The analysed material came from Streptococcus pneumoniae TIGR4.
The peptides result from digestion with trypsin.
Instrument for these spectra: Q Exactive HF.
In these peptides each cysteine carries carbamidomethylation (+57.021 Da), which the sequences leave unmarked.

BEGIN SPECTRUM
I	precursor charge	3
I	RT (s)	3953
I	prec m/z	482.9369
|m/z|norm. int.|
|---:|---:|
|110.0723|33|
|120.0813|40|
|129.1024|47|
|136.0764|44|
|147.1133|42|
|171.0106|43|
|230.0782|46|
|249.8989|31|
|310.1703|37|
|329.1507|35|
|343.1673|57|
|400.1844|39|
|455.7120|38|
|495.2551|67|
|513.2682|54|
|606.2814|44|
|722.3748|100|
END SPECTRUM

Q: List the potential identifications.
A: LNDVALVVQNAYK [confident]

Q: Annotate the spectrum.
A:
129.1024 y1-H2O
136.0764 imm Y
147.1133 y1
230.0782 internal-ND
310.1703 y2
343.1673 b3
400.1844 internal-NDVA
495.2551 y4
513.2682 b5
606.2814 y5-NH3
722.3748 y6